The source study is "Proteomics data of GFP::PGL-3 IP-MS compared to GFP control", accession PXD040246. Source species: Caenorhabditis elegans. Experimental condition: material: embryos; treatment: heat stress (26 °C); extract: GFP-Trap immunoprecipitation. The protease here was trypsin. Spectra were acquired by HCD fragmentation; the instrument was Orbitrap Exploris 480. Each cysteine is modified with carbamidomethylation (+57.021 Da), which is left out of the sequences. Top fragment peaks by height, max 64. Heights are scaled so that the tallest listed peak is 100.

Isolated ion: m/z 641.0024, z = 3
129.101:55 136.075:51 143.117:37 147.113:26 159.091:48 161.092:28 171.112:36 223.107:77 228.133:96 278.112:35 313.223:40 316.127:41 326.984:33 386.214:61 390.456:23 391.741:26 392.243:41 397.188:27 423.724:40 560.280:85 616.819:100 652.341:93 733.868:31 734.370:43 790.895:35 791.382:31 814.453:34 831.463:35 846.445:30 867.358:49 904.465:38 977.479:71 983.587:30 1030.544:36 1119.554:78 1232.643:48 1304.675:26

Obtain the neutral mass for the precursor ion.
1919.985 Da [(m/z − 1.00728) × 3].

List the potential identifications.
#1 LGGLNYAIGSEAFNKPNR | 0.99

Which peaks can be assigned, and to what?
136.075: imm Y
143.117: a2
171.112: b2
228.133: b3
278.112: NY internal
386.214: y3
423.724: y7 2+
560.280: y10 2+
616.819: y11 2+
652.341: y12 2+
733.868: y13 2+
734.370: y13 2+ 13C
790.895: y14 2+
846.445: y7
904.465: y17 2+
1119.554: y10
1232.643: y11

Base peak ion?
The signal at m/z 616.819 corresponds to y11 2+, namely the last 11 residues (IGSEAFNKPNR), charge 2+.